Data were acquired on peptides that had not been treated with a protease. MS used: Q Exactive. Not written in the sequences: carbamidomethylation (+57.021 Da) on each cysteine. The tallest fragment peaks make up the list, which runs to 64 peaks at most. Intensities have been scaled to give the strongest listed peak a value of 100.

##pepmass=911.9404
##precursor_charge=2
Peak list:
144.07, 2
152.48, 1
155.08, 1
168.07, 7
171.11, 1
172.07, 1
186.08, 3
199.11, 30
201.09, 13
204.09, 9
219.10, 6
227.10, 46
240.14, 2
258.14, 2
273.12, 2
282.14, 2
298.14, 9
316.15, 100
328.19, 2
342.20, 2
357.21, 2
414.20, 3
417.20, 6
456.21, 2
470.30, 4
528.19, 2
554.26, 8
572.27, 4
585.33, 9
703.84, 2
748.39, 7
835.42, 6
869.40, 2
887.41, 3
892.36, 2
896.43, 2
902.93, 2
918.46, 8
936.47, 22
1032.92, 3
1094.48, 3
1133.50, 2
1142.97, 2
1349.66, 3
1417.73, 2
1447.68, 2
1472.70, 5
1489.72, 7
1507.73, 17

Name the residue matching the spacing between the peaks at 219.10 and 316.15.
Spacing 97.05 -> proline (P), residue mass 97.05.

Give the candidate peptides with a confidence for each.
KEVLDYSTPTTNGTPEA
Probability correct: 99%

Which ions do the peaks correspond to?
219.10 y2
316.15 y3
417.20 y4
887.41 y9
258.14 b2
357.21 b3
470.30 b4
585.33 b5
748.39 b6
835.42 b7
936.47 b8
1349.66 b12
703.84 b13^2+
1507.73 b14
201.09 y2-H2O
298.14 y3-H2O
456.21 y5-H2O
869.40 y9-H2O
240.14 b2-H2O
918.46 b8-H2O
1489.72 b14-H2O
902.93 parent-H2O^2+
171.11 int TP-CO
172.07 int NG
199.11 int TP
227.10 int PE
273.12 int TNG
328.19 int VLD
342.20 int EVL
414.20 int PTTN
572.27 int PTTNGT

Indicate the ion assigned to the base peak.
m/z: 316.15 | Ion: y3 | Description: the last 3 residues (PEA), charge 1+